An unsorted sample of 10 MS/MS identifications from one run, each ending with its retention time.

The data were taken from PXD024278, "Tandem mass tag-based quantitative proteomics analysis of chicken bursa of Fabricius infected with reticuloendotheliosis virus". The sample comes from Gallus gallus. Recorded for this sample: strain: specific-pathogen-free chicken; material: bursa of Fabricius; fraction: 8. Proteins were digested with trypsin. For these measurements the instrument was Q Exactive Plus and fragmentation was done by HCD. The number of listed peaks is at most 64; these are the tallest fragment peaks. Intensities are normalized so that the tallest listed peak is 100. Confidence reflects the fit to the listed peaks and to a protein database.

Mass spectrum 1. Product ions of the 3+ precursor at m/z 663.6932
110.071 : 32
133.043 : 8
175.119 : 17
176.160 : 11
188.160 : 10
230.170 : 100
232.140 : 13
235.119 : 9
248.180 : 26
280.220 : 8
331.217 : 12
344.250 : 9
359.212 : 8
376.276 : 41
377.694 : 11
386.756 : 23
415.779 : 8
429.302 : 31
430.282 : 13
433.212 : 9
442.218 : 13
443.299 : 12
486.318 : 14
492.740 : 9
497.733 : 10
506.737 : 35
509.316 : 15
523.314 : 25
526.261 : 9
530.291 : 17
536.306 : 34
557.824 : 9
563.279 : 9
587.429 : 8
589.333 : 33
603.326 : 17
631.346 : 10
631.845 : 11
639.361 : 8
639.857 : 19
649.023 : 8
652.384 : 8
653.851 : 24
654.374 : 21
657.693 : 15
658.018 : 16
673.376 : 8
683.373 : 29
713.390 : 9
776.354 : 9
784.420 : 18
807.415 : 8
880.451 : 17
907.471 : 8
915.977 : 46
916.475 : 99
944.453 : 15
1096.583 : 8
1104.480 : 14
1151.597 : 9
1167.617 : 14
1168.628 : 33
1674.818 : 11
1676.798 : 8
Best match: [TMT6plex]-K[TMT6plex]QGLC[Carbamidomethyl]C[Carbamidomethyl]TFC[Carbamidomethyl]K[TMT6plex] (prob. 0.99)
Peak labels:
110.071 : 32 <?>
133.043 : 8 <imm C(cam)>
175.119 : 17 <?>
176.160 : 11 <?>
188.160 : 10 <?>
230.170 : 100 <whole tag>
232.140 : 13 <?>
235.119 : 9 <?>
248.180 : 26 <?>
280.220 : 8 <?>
331.217 : 12 <?>
344.250 : 9 <?>
359.212 : 8 <?>
376.276 : 41 <y1>
377.694 : 11 <?>
386.756 : 23 <b3 2+>
415.779 : 8 <?>
429.302 : 31 <?>
430.282 : 13 <?>
433.212 : 9 <?>
442.218 : 13 <?>
443.299 : 12 <b4 2+>
486.318 : 14 <?>
492.740 : 9 <?>
497.733 : 10 <?>
506.737 : 35 <?>
509.316 : 15 <?>
523.314 : 25 <b5 2+>
526.261 : 9 <?>
530.291 : 17 <?>
536.306 : 34 <y2>
557.824 : 9 <?>
563.279 : 9 <?>
587.429 : 8 <b1>
589.333 : 33 <?>
603.326 : 17 <b6 2+>
631.346 : 10 <?>
631.845 : 11 <?>
639.361 : 8 <?>
639.857 : 19 <?>
649.023 : 8 <?>
652.384 : 8 <?>
653.851 : 24 <b7 2+>
654.374 : 21 <?>
657.693 : 15 <precursor-H2O 3+>
658.018 : 16 <precursor-NH3 3+>
673.376 : 8 <?>
683.373 : 29 <y3>
713.390 : 9 <?>
776.354 : 9 <?>
784.420 : 18 <y4>
807.415 : 8 <?>
880.451 : 17 <?>
907.471 : 8 <?>
915.977 : 46 <?>
916.475 : 99 <?>
944.453 : 15 <y5>
1096.583 : 8 <?>
1104.480 : 14 <y6>
1151.597 : 9 <?>
1167.617 : 14 <?>
1168.628 : 33 <?>
1674.818 : 11 <?>
1676.798 : 8 <?>
tR = 18.1 min

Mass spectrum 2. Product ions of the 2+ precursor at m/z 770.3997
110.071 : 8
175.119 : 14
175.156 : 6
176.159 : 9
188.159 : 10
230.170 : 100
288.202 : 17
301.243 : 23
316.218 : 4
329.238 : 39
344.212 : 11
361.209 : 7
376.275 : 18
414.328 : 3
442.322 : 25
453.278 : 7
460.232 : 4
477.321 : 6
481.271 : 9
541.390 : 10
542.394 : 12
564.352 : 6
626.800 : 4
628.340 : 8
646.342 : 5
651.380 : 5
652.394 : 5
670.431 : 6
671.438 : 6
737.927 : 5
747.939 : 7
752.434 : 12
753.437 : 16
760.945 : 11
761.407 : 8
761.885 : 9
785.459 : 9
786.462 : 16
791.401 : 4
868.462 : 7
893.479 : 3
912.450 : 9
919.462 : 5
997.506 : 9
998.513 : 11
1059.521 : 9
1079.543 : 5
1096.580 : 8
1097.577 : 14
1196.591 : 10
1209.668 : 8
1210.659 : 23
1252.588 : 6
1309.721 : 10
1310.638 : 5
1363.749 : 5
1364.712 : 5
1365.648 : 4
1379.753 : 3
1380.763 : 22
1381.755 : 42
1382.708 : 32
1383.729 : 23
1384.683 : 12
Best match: [TMT6plex]-NHFYQFGEIR (prob. 0.99)
Peak labels:
110.071 : 8 <imm H>
175.119 : 14 <y1>
175.156 : 6 <?>
176.159 : 9 <?>
188.159 : 10 <?>
230.170 : 100 <whole tag>
288.202 : 17 <y2>
301.243 : 23 <?>
316.218 : 4 <a1>
329.238 : 39 <?>
344.212 : 11 <b1>
361.209 : 7 <?>
376.275 : 18 <?>
414.328 : 3 <?>
442.322 : 25 <?>
453.278 : 7 <a2>
460.232 : 4 <b5 2+>
477.321 : 6 <?>
481.271 : 9 <b2>
541.390 : 10 <?>
542.394 : 12 <?>
564.352 : 6 <?>
626.800 : 4 <b8 2+>
628.340 : 8 <b3>
646.342 : 5 <?>
651.380 : 5 <?>
652.394 : 5 <?>
670.431 : 6 <?>
671.438 : 6 <?>
737.927 : 5 <?>
747.939 : 7 <?>
752.434 : 12 <?>
753.437 : 16 <?>
760.945 : 11 <?>
761.407 : 8 <?>
761.885 : 9 <precursor-NH3 2+>
785.459 : 9 <?>
786.462 : 16 <?>
791.401 : 4 <b4>
868.462 : 7 <?>
893.479 : 3 <?>
912.450 : 9 <y7>
919.462 : 5 <b5>
997.506 : 9 <?>
998.513 : 11 <?>
1059.521 : 9 <y8>
1079.543 : 5 <?>
1096.580 : 8 <?>
1097.577 : 14 <?>
1196.591 : 10 <y9>
1209.668 : 8 <?>
1210.659 : 23 <?>
1252.588 : 6 <b8>
1309.721 : 10 <?>
1310.638 : 5 <?>
1363.749 : 5 <?>
1364.712 : 5 <?>
1365.648 : 4 <?>
1379.753 : 3 <?>
1380.763 : 22 <?>
1381.755 : 42 <?>
1382.708 : 32 <?>
1383.729 : 23 <?>
1384.683 : 12 <?>
Likely interfering peptide: [TMT6plex]-VLVEDTSSTK[TMT6plex], charge 2, m/z 768.95; its peaks: 376.275 y1; 442.322 b2; 477.321 y2; 541.390 b3; 564.352 y3; 670.431 b4; 752.434 y5; 785.459 b5
tR = 19.1 min

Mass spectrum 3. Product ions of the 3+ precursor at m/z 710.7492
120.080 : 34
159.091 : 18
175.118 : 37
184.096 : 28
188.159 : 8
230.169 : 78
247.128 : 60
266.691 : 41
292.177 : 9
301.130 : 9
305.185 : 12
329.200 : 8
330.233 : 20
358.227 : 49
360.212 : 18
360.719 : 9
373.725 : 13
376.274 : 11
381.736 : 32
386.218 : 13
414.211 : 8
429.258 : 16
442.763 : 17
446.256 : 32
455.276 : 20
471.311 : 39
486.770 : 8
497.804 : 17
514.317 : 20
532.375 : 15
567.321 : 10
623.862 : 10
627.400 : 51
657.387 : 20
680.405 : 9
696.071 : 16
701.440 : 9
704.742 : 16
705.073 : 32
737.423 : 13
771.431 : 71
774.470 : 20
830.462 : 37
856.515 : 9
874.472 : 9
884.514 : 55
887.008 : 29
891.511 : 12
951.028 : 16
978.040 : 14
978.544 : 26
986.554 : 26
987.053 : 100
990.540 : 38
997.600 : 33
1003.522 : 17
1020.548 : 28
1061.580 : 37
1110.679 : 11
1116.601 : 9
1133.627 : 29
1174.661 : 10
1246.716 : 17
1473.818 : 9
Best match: [TMT6plex]-QLWNLLIEETEK[TMT6plex]R (prob. 0.99)
Peak labels:
120.080 : 34 <?>
159.091 : 18 <imm W>
175.118 : 37 <y1>
184.096 : 28 <?>
188.159 : 8 <?>
230.169 : 78 <whole tag>
247.128 : 60 <?>
266.691 : 41 <y2 2+>
292.177 : 9 <?>
301.130 : 9 <int(WN)>
305.185 : 12 <?>
329.200 : 8 <?>
330.233 : 20 <a1>
358.227 : 49 <b1>
360.212 : 18 <?>
360.719 : 9 <?>
373.725 : 13 <?>
376.274 : 11 <?>
381.736 : 32 <y4 2+>
386.218 : 13 <?>
414.211 : 8 <int(LWN)>
429.258 : 16 <?>
442.763 : 17 <?>
446.256 : 32 <y5 2+>
455.276 : 20 <?>
471.311 : 39 <b2>
486.770 : 8 <?>
497.804 : 17 <?>
514.317 : 20 <?>
532.375 : 15 <y2>
567.321 : 10 <y7 2+>
623.862 : 10 <y8 2+>
627.400 : 51 <?>
657.387 : 20 <b3>
680.405 : 9 <y9 2+>
696.071 : 16 <?>
701.440 : 9 <?>
704.742 : 16 <precursor-H2O 3+>
705.073 : 32 <precursor-NH3 3+>
737.423 : 13 <y10 2+>
771.431 : 71 <b4>
774.470 : 20 <?>
830.462 : 37 <y11 2+>
856.515 : 9 <a5>
874.472 : 9 <y5-NH3>
884.514 : 55 <b5>
887.008 : 29 <y12 2+>
891.511 : 12 <y5>
951.028 : 16 <?>
978.040 : 14 <?>
978.544 : 26 <?>
986.554 : 26 <?>
987.053 : 100 <?>
990.540 : 38 <?>
997.600 : 33 <b6>
1003.522 : 17 <y6-NH3>
1020.548 : 28 <y6>
1061.580 : 37 <?>
1110.679 : 11 <b7>
1116.601 : 9 <y7-NH3>
1133.627 : 29 <y7>
1174.661 : 10 <?>
1246.716 : 17 <y8>
1473.818 : 9 <?>
tR = 33.0 min

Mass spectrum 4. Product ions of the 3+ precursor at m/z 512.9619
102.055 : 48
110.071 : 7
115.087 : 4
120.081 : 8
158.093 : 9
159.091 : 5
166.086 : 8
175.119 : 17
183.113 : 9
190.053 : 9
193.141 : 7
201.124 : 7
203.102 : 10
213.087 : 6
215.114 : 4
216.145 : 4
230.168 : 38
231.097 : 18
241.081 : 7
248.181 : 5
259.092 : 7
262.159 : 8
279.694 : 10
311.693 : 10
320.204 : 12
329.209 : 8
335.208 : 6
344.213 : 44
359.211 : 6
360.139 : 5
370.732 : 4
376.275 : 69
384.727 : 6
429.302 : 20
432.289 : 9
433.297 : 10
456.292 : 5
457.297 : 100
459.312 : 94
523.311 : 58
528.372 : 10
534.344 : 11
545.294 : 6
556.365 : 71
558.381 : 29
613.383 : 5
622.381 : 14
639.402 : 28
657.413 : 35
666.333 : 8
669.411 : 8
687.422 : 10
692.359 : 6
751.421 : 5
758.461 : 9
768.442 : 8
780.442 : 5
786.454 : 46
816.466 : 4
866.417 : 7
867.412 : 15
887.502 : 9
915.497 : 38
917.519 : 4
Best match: [TMT6plex]-NLVTEEVM[Oxidation]K[TMT6plex] (prob. 0.99)
Peak labels:
102.055 : 48 <imm E>
110.071 : 7 <?>
115.087 : 4 <?>
120.081 : 8 <?>
158.093 : 9 <?>
159.091 : 5 <?>
166.086 : 8 <?>
175.119 : 17 <?>
183.113 : 9 <int(VT-H2O)>
190.053 : 9 <?>
193.141 : 7 <?>
201.124 : 7 <int(VT)>
203.102 : 10 <int(TE-CO)>
213.087 : 6 <int(TE-H2O)>
215.114 : 4 <?>
216.145 : 4 <?>
230.168 : 38 <whole tag>
231.097 : 18 <int(TE)>
241.081 : 7 <int(EE-H2O)>
248.181 : 5 <?>
259.092 : 7 <int(EE)>
262.159 : 8 <y2 2+>
279.694 : 10 <y3-CH4SO 2+>
311.693 : 10 <y3 2+>
320.204 : 12 <?>
329.209 : 8 <?>
335.208 : 6 <?>
344.213 : 44 <b1>
359.211 : 6 <?>
360.139 : 5 <int(TEE)>
370.732 : 4 <?>
376.275 : 69 <y1>
384.727 : 6 <?>
429.302 : 20 <a2>
432.289 : 9 <?>
433.297 : 10 <?>
456.292 : 5 <?>
457.297 : 100 <b2>
459.312 : 94 <y2-CH4SO>
523.311 : 58 <y2>
528.372 : 10 <a3>
534.344 : 11 <?>
545.294 : 6 <?>
556.365 : 71 <b3>
558.381 : 29 <y3-CH4SO>
613.383 : 5 <?>
622.381 : 14 <y3>
639.402 : 28 <b4-H2O>
657.413 : 35 <b4>
666.333 : 8 <?>
669.411 : 8 <?>
687.422 : 10 <y4-CH4SO>
692.359 : 6 <?>
751.421 : 5 <y4>
758.461 : 9 <a5>
768.442 : 8 <b5-H2O>
780.442 : 5 <?>
786.454 : 46 <b5>
816.466 : 4 <y5-CH4SO>
866.417 : 7 <?>
867.412 : 15 <?>
887.502 : 9 <a6>
915.497 : 38 <b6>
917.519 : 4 <y6-CH4SO>
tR = 20.2 min

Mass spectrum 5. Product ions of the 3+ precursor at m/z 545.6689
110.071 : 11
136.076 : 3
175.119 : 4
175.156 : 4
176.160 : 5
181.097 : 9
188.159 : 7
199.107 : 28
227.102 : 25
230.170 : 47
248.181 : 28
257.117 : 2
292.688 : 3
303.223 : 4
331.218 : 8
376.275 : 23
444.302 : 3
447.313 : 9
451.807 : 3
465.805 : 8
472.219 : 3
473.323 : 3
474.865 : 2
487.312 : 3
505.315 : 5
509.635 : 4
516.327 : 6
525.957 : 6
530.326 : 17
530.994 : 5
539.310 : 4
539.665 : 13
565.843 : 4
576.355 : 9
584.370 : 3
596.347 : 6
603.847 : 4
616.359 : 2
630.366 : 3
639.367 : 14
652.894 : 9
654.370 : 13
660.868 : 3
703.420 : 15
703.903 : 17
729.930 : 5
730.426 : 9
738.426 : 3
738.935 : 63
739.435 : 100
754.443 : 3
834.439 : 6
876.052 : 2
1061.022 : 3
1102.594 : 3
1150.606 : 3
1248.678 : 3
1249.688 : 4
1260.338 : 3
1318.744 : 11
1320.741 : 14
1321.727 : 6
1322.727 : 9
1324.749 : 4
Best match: [TMT6plex]-TLK[TMT6plex]EEAEK[TMT6plex] (prob. 0.99)
Peak labels:
110.071 : 11 <?>
136.076 : 3 <?>
175.119 : 4 <?>
175.156 : 4 <?>
176.160 : 5 <?>
181.097 : 9 <?>
188.159 : 7 <?>
199.107 : 28 <?>
227.102 : 25 <?>
230.170 : 47 <whole tag>
248.181 : 28 <?>
257.117 : 2 <?>
292.688 : 3 <?>
303.223 : 4 <a1>
331.218 : 8 <b1>
376.275 : 23 <y1>
444.302 : 3 <b2>
447.313 : 9 <?>
451.807 : 3 <?>
465.805 : 8 <b4 2+>
472.219 : 3 <?>
473.323 : 3 <?>
474.865 : 2 <?>
487.312 : 3 <y2-H2O>
505.315 : 5 <y2>
509.635 : 4 <?>
516.327 : 6 <?>
525.957 : 6 <?>
530.326 : 17 <b5 2+>
530.994 : 5 <?>
539.310 : 4 <?>
539.665 : 13 <precursor-H2O 3+>
565.843 : 4 <b6 2+>
576.355 : 9 <y3>
584.370 : 3 <?>
596.347 : 6 <y6 2+>
603.847 : 4 <?>
616.359 : 2 <?>
630.366 : 3 <b7 2+>
639.367 : 14 <?>
652.894 : 9 <y7 2+>
654.370 : 13 <?>
660.868 : 3 <?>
703.420 : 15 <?>
703.903 : 17 <?>
729.930 : 5 <?>
730.426 : 9 <?>
738.426 : 3 <?>
738.935 : 63 <?>
739.435 : 100 <?>
754.443 : 3 <?>
834.439 : 6 <y5>
876.052 : 2 <?>
1061.022 : 3 <?>
1102.594 : 3 <?>
1150.606 : 3 <?>
1248.678 : 3 <?>
1249.688 : 4 <?>
1260.338 : 3 <?>
1318.744 : 11 <?>
1320.741 : 14 <?>
1321.727 : 6 <?>
1322.727 : 9 <?>
1324.749 : 4 <?>
tR = 14.3 min

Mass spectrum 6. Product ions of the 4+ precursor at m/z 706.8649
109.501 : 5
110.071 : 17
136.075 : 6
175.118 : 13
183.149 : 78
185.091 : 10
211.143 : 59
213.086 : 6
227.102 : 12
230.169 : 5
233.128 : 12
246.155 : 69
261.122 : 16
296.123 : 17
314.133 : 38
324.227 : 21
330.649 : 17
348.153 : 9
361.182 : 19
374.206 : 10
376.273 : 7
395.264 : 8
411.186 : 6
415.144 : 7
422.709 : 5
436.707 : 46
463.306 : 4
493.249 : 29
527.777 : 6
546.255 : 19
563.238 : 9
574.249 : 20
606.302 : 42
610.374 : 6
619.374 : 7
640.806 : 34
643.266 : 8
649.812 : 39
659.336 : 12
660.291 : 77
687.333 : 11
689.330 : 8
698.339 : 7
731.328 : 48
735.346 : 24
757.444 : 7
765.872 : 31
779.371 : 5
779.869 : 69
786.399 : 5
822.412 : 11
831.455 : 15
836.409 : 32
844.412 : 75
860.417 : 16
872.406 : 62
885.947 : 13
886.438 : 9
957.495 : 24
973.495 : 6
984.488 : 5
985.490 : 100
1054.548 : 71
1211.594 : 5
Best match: [TMT6plex]-FNDEHIPESPYLVPIIAPSDDAR (prob. 0.99)
Peak labels:
109.501 : 5 <?>
110.071 : 17 <imm H>
136.075 : 6 <imm Y>
175.118 : 13 <y1>
183.149 : 78 <int(IP-CO)>
185.091 : 10 <int(SP)>
211.143 : 59 <int(IP)>
213.086 : 6 <?>
227.102 : 12 <int(PE)>
230.169 : 5 <whole tag>
233.128 : 12 <int(PY-CO)>
246.155 : 69 <y2>
261.122 : 16 <int(PY)>
296.123 : 17 <int(PES-H2O)>
314.133 : 38 <int(PES)>
324.227 : 21 <int(PII)>
330.649 : 17 <y6 2+>
348.153 : 9 <int(SPY)>
361.182 : 19 <y3>
374.206 : 10 <int(PYL)>
376.273 : 7 <?>
395.264 : 8 <int(PIIA)>
411.186 : 6 <int(PESP)>
415.144 : 7 <int(PSDD)>
422.709 : 5 <y8 2+>
436.707 : 46 <b5 2+>
463.306 : 4 <?>
493.249 : 29 <b6 2+>
527.777 : 6 <y10 2+>
546.255 : 19 <?>
563.238 : 9 <y5>
574.249 : 20 <int(PESPY)>
606.302 : 42 <b3>
610.374 : 6 <?>
619.374 : 7 <?>
640.806 : 34 <b9-H2O 2+>
643.266 : 8 <y6-NH3>
649.812 : 39 <b9 2+>
659.336 : 12 <?>
660.291 : 77 <y6>
687.333 : 11 <int(PESPYL)>
689.330 : 8 <b10-H2O 2+>
698.339 : 7 <b10 2+>
731.328 : 48 <y7>
735.346 : 24 <b4>
757.444 : 7 <?>
765.872 : 31 <?>
779.371 : 5 <?>
779.869 : 69 <b11 2+>
786.399 : 5 <?>
822.412 : 11 <?>
831.455 : 15 <?>
836.409 : 32 <b12 2+>
844.412 : 75 <y8>
860.417 : 16 <?>
872.406 : 62 <b5>
885.947 : 13 <b13 2+>
886.438 : 9 <?>
957.495 : 24 <y9>
973.495 : 6 <?>
984.488 : 5 <?>
985.490 : 100 <b6>
1054.548 : 71 <y10>
1211.594 : 5 <b8>
tR = 30.8 min

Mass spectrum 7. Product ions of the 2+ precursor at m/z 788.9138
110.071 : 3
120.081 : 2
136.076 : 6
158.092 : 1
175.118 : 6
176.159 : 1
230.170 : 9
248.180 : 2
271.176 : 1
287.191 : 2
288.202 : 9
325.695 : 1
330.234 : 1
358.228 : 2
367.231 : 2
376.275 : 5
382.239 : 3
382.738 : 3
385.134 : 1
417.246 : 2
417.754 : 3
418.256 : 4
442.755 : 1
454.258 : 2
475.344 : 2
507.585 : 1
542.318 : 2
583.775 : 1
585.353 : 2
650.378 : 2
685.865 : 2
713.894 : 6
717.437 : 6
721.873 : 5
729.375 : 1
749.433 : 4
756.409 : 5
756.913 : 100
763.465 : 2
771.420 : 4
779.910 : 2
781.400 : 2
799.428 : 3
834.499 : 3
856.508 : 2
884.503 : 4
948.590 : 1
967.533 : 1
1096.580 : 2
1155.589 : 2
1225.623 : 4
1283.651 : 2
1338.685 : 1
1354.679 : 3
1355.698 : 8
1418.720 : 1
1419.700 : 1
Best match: [TMT6plex]-GAGGLEGLM[Oxidation]EELR (prob. 0.99)
Peak labels:
110.071 : 3 <?>
120.081 : 2 <?>
136.076 : 6 <?>
158.092 : 1 <y1-NH3>
175.118 : 6 <y1>
176.159 : 1 <?>
230.170 : 9 <whole tag>
248.180 : 2 <?>
271.176 : 1 <y2-NH3>
287.191 : 2 <b1>
288.202 : 9 <y2>
325.695 : 1 <?>
330.234 : 1 <a2>
358.228 : 2 <b2>
367.231 : 2 <?>
376.275 : 5 <?>
382.239 : 3 <?>
382.738 : 3 <?>
385.134 : 1 <?>
417.246 : 2 <y3>
417.754 : 3 <?>
418.256 : 4 <?>
442.755 : 1 <?>
454.258 : 2 <b4-H2O>
475.344 : 2 <?>
507.585 : 1 <?>
542.318 : 2 <?>
583.775 : 1 <?>
585.353 : 2 <b5>
650.378 : 2 <?>
685.865 : 2 <?>
713.894 : 6 <?>
717.437 : 6 <?>
721.873 : 5 <?>
729.375 : 1 <?>
749.433 : 4 <?>
756.409 : 5 <?>
756.913 : 100 <precursor-CH4SO 2+>
763.465 : 2 <?>
771.420 : 4 <b7>
779.910 : 2 <precursor-H2O 2+>
781.400 : 2 <?>
799.428 : 3 <y7-CH4SO>
834.499 : 3 <?>
856.508 : 2 <a8>
884.503 : 4 <b8>
948.590 : 1 <?>
967.533 : 1 <b9-CH4SO>
1096.580 : 2 <b10-CH4SO>
1155.589 : 2 <?>
1225.623 : 4 <b11-CH4SO>
1283.651 : 2 <?>
1338.685 : 1 <?>
1354.679 : 3 <?>
1355.698 : 8 <?>
1418.720 : 1 <?>
1419.700 : 1 <?>
tR = 24.5 min

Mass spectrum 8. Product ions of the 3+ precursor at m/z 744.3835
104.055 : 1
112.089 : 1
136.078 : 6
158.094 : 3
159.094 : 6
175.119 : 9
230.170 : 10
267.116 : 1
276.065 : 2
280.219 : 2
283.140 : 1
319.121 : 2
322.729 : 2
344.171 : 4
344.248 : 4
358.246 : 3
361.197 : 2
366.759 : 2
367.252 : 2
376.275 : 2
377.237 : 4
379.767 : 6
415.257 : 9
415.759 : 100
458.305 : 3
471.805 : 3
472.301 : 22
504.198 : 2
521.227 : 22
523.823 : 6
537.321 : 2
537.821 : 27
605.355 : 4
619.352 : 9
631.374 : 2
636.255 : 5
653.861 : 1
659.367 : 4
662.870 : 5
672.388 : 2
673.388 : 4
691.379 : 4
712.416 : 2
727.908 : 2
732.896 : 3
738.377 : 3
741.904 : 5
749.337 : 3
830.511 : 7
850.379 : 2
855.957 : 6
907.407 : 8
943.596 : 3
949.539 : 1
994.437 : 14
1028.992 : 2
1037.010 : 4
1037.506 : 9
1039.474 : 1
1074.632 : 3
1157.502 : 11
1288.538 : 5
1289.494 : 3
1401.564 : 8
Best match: [TMT6plex]-K[TMT6plex]GADIMYSGTIDC[Carbamidomethyl]WR (prob. 0.99)
Peak labels:
104.055 : 1 <?>
112.089 : 1 <?>
136.078 : 6 <imm Y>
158.094 : 3 <y1-NH3>
159.094 : 6 <imm W>
175.119 : 9 <y1>
230.170 : 10 <whole tag>
267.116 : 1 <?>
276.065 : 2 <int(DC[Carbamidomethyl])>
280.219 : 2 <?>
283.140 : 1 <?>
319.121 : 2 <?>
322.729 : 2 <b2 2+>
344.171 : 4 <y2-NH3>
344.248 : 4 <?>
358.246 : 3 <b3 2+>
361.197 : 2 <y2>
366.759 : 2 <?>
367.252 : 2 <?>
376.275 : 2 <?>
377.237 : 4 <?>
379.767 : 6 <?>
415.257 : 9 <?>
415.759 : 100 <b4 2+>
458.305 : 3 <?>
471.805 : 3 <?>
472.301 : 22 <b5 2+>
504.198 : 2 <y3-NH3>
521.227 : 22 <y3>
523.823 : 6 <?>
537.321 : 2 <?>
537.821 : 27 <b6 2+>
605.355 : 4 <?>
619.352 : 9 <b7 2+>
631.374 : 2 <?>
636.255 : 5 <y4>
653.861 : 1 <b8-H2O 2+>
659.367 : 4 <?>
662.870 : 5 <b8 2+>
672.388 : 2 <?>
673.388 : 4 <?>
691.379 : 4 <b9 2+>
712.416 : 2 <?>
727.908 : 2 <?>
732.896 : 3 <b10-H2O 2+>
738.377 : 3 <precursor-H2O 3+>
741.904 : 5 <b10 2+>
749.337 : 3 <y5>
830.511 : 7 <b4>
850.379 : 2 <y6>
855.957 : 6 <b12 2+>
907.407 : 8 <y7>
943.596 : 3 <b5>
949.539 : 1 <?>
994.437 : 14 <y8>
1028.992 : 2 <?>
1037.010 : 4 <?>
1037.506 : 9 <?>
1039.474 : 1 <?>
1074.632 : 3 <b6>
1157.502 : 11 <y9>
1288.538 : 5 <y10>
1289.494 : 3 <?>
1401.564 : 8 <?>
tR = 24.1 min

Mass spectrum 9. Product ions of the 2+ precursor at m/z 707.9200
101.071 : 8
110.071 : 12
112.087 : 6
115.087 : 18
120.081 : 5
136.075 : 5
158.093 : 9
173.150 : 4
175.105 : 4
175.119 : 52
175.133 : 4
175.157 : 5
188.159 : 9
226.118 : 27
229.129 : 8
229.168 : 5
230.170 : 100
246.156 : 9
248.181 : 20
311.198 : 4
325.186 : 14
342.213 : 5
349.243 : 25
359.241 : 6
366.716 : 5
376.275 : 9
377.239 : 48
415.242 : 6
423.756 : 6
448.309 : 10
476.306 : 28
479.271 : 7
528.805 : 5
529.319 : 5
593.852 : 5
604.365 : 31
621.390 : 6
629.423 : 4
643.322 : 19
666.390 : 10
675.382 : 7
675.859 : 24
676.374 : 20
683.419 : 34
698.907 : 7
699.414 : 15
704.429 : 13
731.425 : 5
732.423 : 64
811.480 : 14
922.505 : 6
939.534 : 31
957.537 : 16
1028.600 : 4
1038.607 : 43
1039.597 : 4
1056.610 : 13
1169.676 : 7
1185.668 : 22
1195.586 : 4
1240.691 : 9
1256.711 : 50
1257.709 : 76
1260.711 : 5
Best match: [TMT6plex]-FVQQPQVLAR (prob. 0.99)
Peak labels:
101.071 : 8 <imm Q>
110.071 : 12 <?>
112.087 : 6 <imm R-NH3>
115.087 : 18 <?>
120.081 : 5 <imm F>
136.075 : 5 <?>
158.093 : 9 <y1-NH3>
173.150 : 4 <?>
175.105 : 4 <?>
175.119 : 52 <y1>
175.133 : 4 <?>
175.157 : 5 <?>
188.159 : 9 <?>
226.118 : 27 <int(QP)>
229.129 : 8 <y2-NH3>
229.168 : 5 <?>
230.170 : 100 <whole tag>
246.156 : 9 <y2>
248.181 : 20 <?>
311.198 : 4 <?>
325.186 : 14 <int(PQV)>
342.213 : 5 <y6 2+>
349.243 : 25 <a1>
359.241 : 6 <y3>
366.716 : 5 <?>
376.275 : 9 <?>
377.239 : 48 <b1>
415.242 : 6 <?>
423.756 : 6 <?>
448.309 : 10 <a2>
476.306 : 28 <b2>
479.271 : 7 <?>
528.805 : 5 <?>
529.319 : 5 <?>
593.852 : 5 <?>
604.365 : 31 <b3>
621.390 : 6 <?>
629.423 : 4 <?>
643.322 : 19 <?>
666.390 : 10 <y6-NH3>
675.382 : 7 <?>
675.859 : 24 <?>
676.374 : 20 <?>
683.419 : 34 <y6>
698.907 : 7 <?>
699.414 : 15 <precursor-NH3 2+>
704.429 : 13 <a4>
731.425 : 5 <?>
732.423 : 64 <b4>
811.480 : 14 <y7>
922.505 : 6 <y8-NH3>
939.534 : 31 <y8>
957.537 : 16 <b6>
1028.600 : 4 <?>
1038.607 : 43 <y9>
1039.597 : 4 <?>
1056.610 : 13 <b7>
1169.676 : 7 <b8>
1185.668 : 22 <?>
1195.586 : 4 <?>
1240.691 : 9 <?>
1256.711 : 50 <?>
1257.709 : 76 <?>
1260.711 : 5 <?>
tR = 21.7 min

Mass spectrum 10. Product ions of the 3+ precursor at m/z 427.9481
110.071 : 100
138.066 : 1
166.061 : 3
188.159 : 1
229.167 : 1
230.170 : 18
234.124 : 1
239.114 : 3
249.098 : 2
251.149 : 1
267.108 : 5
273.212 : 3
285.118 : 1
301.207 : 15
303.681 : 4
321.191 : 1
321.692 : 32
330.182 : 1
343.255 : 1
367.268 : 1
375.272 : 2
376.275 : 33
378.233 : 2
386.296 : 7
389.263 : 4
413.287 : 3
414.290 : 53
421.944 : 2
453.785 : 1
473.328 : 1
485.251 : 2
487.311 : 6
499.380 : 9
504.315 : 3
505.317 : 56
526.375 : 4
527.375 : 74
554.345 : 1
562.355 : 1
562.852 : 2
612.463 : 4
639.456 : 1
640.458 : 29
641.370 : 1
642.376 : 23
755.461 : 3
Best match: [TMT6plex]-ALLIHEK[TMT6plex] (prob. 0.99)
Peak labels:
110.071 : 100 <imm H>
138.066 : 1 <?>
166.061 : 3 <?>
188.159 : 1 <?>
229.167 : 1 <?>
230.170 : 18 <whole tag>
234.124 : 1 <?>
239.114 : 3 <int(HE-CO)>
249.098 : 2 <int(HE-H2O)>
251.149 : 1 <int(IH)>
267.108 : 5 <int(HE)>
273.212 : 3 <a1>
285.118 : 1 <?>
301.207 : 15 <b1>
303.681 : 4 <?>
321.191 : 1 <?>
321.692 : 32 <y3 2+>
330.182 : 1 <?>
343.255 : 1 <?>
367.268 : 1 <?>
375.272 : 2 <?>
376.275 : 33 <y1>
378.233 : 2 <y4 2+>
386.296 : 7 <a2>
389.263 : 4 <b5 2+>
413.287 : 3 <?>
414.290 : 53 <b2>
421.944 : 2 <precursor-H2O 3+>
453.785 : 1 <b6 2+>
473.328 : 1 <?>
485.251 : 2 <?>
487.311 : 6 <y2-H2O>
499.380 : 9 <a3>
504.315 : 3 <?>
505.317 : 56 <y2>
526.375 : 4 <?>
527.375 : 74 <b3>
554.345 : 1 <?>
562.355 : 1 <?>
562.852 : 2 <?>
612.463 : 4 <a4>
639.456 : 1 <?>
640.458 : 29 <b4>
641.370 : 1 <?>
642.376 : 23 <y3>
755.461 : 3 <y4>
tR = 18.4 min